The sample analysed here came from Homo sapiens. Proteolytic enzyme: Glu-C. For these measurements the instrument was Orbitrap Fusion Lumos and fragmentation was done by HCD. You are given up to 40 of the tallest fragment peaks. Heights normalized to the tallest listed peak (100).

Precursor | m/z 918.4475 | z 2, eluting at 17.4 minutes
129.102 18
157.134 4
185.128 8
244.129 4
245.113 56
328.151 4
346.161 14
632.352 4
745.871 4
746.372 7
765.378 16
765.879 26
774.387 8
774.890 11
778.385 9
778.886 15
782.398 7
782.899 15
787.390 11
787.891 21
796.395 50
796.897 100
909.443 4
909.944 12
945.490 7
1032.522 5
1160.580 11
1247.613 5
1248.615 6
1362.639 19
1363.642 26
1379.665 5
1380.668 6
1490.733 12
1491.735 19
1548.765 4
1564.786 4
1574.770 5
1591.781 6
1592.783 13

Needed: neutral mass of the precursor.
M = (m/z − 1.00728) × 2 = 1834.880 Da.

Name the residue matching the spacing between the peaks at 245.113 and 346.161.
Gap: 101.048 | Match: threonine (T) | Residue mass: 101.048

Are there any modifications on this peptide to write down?
No, nothing to report.

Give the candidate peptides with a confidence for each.
IASGFRQGGASQSDKTPE (confidence 99%)

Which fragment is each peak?
y2: 245.113
y3: 346.161
b2: 185.128
b6: 632.352
b10: 945.490
b11: 1032.522
b12: 1160.580
b13: 1247.613
b14: 1362.639
b15: 1490.733
b15(2+): 745.871
b16: 1591.781
b16(2+): 796.395
y3-H2O: 328.151
b16-H2O(2+): 787.390
a2: 157.134
precursor-H2O(2+): 909.443
int DK: 244.129
b15(2+) M+1: 746.372
b16-H2O(2+) M+1: 787.891
b13 M+1: 1248.615
b14 M+1: 1363.642
b15 M+1: 1491.735

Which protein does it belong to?
Solute carrier family 2, facilitated glucose transporter member 1 (SLC2A1, P11166), residues 463 to 480.

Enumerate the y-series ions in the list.
y2 and y3.